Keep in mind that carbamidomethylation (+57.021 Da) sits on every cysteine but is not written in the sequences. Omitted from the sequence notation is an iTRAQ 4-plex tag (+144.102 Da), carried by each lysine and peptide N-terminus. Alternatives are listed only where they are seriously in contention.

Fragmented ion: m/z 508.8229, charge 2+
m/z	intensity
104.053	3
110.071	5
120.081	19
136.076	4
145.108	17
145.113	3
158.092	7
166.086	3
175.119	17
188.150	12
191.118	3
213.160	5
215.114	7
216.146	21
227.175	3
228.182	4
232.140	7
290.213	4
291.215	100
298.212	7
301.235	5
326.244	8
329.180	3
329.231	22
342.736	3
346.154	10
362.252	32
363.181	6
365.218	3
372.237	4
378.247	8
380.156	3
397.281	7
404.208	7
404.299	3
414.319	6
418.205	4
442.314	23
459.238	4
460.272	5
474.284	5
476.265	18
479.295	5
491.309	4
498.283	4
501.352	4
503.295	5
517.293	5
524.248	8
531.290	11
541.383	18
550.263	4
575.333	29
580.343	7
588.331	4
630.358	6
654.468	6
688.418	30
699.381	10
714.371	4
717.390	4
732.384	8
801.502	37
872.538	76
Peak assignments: 175.119 y1 | 232.140 y2 | 363.181 y3 | 476.265 y4 | 575.333 y5 | 688.418 y6 | 801.502 y7 | 216.146 b1 | 329.231 b2 | 442.314 b3 | 541.383 b4 | 654.468 b5 | 158.092 y1-NH3 | 215.114 y2-NH3 | 346.154 y3-NH3 | 459.238 y4-NH3 | 188.150 a1 | 301.235 a2 | 414.319 a3 | 326.244 internal-LLV | 104.053 imm M | 145.108 intact tag
Ranked matches:
  ALLVLMGR (very high, 99%)
Modified residues: only the fixed ones
Monoisotopic mass: 1015.6334 Da
Precursor mass error: -2.1 ppm
Share of listed intensity explained: 43%
Backbone bonds with an ion: 7 of 7
Measured neutral mass: 1015.631 Da

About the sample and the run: The specimen is from Mus musculus. The sample: material: sperm; itraq mix: Cmtm4 knockout and wild type. The protease here was trypsin. Spectra were acquired on Q Exactive.